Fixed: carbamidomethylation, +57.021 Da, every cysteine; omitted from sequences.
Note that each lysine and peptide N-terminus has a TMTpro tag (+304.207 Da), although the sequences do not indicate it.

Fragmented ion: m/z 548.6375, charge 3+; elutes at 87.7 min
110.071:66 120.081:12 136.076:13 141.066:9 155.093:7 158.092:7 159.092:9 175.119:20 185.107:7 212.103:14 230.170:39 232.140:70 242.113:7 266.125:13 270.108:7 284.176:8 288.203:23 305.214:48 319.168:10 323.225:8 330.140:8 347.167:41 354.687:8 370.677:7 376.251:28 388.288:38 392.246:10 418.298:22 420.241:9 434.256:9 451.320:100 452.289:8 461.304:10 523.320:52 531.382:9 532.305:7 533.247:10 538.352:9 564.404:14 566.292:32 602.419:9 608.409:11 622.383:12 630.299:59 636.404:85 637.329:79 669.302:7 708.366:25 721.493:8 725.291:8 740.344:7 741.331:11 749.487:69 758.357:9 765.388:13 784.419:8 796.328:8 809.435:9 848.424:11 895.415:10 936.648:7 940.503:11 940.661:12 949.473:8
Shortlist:
1. AFLLHQPWN[Deamidated]GR	0.99
Intensity explained: 49%
Bonds covered: 10 of 10
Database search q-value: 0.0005
Residues the ladder does not order: none
Fragment matches:
* 110.071 = imm(H)
* 120.081 = imm(F)
* 158.092 = y1-17
* 159.092 = imm(W)
* 175.119 = y1
* 232.140 = y2
* 266.125 = int(HQ)
* 305.214 = whole tag
* 330.140 = y3-17
* 347.167 = y3
* 376.251 = b1
* 523.320 = b2
* 533.247 = y4
* 608.409 = a3
* 630.299 = y5
* 636.404 = b3
* 721.493 = a4
* 741.331 = y6-17
* 749.487 = b4
* 758.357 = y6
* 895.415 = y7

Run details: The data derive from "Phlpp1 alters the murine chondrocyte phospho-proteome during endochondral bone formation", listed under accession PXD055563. Material from Mus musculus was analysed. Sample details: material: chondrocytes; extract: total protein (unenriched); fraction: 06. The proteins had been digested by trypsin. The experiment used Orbitrap Fusion Lumos as its mass spectrometer.